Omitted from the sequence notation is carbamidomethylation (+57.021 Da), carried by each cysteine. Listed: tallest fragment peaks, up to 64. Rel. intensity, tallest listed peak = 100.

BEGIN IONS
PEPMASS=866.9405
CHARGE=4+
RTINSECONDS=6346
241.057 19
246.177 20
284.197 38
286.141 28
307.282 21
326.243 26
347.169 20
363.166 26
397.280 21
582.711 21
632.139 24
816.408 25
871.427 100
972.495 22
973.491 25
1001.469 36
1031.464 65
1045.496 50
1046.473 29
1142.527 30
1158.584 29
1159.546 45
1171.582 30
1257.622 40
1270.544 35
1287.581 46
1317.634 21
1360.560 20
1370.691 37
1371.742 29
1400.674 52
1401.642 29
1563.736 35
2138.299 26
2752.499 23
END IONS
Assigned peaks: y2 at 246.18 | internal-ALV at 284.20 | b3 at 286.14 | internal-LVL at 326.24 | internal-AQY at 363.17 | internal-ALVL at 397.28 | y7 at 871.43 | y8 at 1031.46 | b9 at 1046.47 | b10-NH3 at 1142.53 | b10 at 1159.55 | y10-NH3 at 1270.54 | y10 at 1287.58 | b12 at 1371.74 | y11 at 1400.67 | y12 at 1563.74
Peptide candidates: {"DLGEENFK(+42.01)ALVLIAFAQYLQQCPFEDHVK": 0.35, "other": 0.65}

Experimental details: The analysed material came from Homo sapiens. Sample conditions: material: wound fluid; clinical group: fingertip amputation wound; treatment: silicone finger cap. Cleaved with trypsin. Recorded on Q Exactive HF.